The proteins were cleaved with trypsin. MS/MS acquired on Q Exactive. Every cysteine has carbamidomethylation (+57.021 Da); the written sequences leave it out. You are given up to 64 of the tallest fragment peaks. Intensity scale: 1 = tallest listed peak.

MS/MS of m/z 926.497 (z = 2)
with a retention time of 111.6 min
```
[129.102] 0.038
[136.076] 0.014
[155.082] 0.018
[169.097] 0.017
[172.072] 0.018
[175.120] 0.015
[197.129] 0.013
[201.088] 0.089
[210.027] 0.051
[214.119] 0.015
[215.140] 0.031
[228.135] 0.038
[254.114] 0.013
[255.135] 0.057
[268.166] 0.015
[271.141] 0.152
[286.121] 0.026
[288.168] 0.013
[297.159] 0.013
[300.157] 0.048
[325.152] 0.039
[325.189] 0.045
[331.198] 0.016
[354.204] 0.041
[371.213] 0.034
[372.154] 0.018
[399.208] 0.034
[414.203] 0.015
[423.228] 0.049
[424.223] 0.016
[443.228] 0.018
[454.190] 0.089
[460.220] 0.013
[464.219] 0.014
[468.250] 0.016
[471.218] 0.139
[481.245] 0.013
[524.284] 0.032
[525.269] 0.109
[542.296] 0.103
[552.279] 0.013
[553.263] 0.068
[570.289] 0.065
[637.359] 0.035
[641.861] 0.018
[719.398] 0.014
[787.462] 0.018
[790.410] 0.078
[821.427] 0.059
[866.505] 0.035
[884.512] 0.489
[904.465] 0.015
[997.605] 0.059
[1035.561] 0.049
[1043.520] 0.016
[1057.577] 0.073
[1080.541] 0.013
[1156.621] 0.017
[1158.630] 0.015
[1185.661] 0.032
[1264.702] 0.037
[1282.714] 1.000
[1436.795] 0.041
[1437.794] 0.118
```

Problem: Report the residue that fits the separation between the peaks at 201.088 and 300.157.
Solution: The two peaks differ by 99.069; this matches valine (V), residue mass 99.068.

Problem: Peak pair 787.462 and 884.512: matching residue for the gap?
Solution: Peak-to-peak difference 97.050; matches proline (P), residue mass 97.053.

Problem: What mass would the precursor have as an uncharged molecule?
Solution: Take the m/z, subtract 1.00728, multiply what remains by 2, and you get 1850.979 Da.

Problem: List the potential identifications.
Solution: AEVNGVPGMLPPLDTITK
Match probability: 99%

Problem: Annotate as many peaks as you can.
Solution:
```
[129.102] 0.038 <y_1-H2O>
[136.076] 0.014 <?>
[155.082] 0.018 <internal-PG>
[169.097] 0.017 <?>
[172.072] 0.018 <internal-NG>
[175.120] 0.015 <?>
[197.129] 0.013 <internal-VP>
[201.088] 0.089 <b_2>
[210.027] 0.051 <?>
[214.119] 0.015 <internal-VN>
[215.140] 0.031 <internal-TI>
[228.135] 0.038 <?>
[254.114] 0.013 <?>
[255.135] 0.057 <?>
[268.166] 0.015 <?>
[271.141] 0.152 <internal-VNG>
[286.121] 0.026 <?>
[288.168] 0.013 <?>
[297.159] 0.013 <?>
[300.157] 0.048 <b_3>
[325.152] 0.039 <?>
[325.189] 0.045 <?>
[331.198] 0.016 <?>
[354.204] 0.041 <?>
[371.213] 0.034 <?>
[372.154] 0.018 <?>
[399.208] 0.034 <internal-PGML>
[414.203] 0.015 <b_4>
[423.228] 0.049 <internal-PPLD>
[424.223] 0.016 <?>
[443.228] 0.018 <a_5>
[454.190] 0.089 <b_5-NH3>
[460.220] 0.013 <?>
[464.219] 0.014 <?>
[468.250] 0.016 <?>
[471.218] 0.139 <b_5>
[481.245] 0.013 <?>
[524.284] 0.032 <?>
[525.269] 0.109 <?>
[542.296] 0.103 <a_6>
[552.279] 0.013 <b_6-H2O>
[553.263] 0.068 <b_6-NH3>
[570.289] 0.065 <b_6>
[637.359] 0.035 <internal-PPLDTI>
[641.861] 0.018 <y_12^2+>
[719.398] 0.014 <?>
[787.462] 0.018 <y_7>
[790.410] 0.078 <?>
[821.427] 0.059 <?>
[866.505] 0.035 <y_8-H2O>
[884.512] 0.489 <y_8>
[904.465] 0.015 <?>
[997.605] 0.059 <y_9>
[1035.561] 0.049 <?>
[1043.520] 0.016 <?>
[1057.577] 0.073 <?>
[1080.541] 0.013 <?>
[1156.621] 0.017 <?>
[1158.630] 0.015 <?>
[1185.661] 0.032 <y_11>
[1264.702] 0.037 <y_12-H2O>
[1282.714] 1.000 <y_12>
[1436.795] 0.041 <?>
[1437.794] 0.118 <?>
```

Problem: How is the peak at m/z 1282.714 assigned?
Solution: m/z 1282.714 represents y_12, namely the last 12 residues (PGMLPPLDTITK), charge 1+.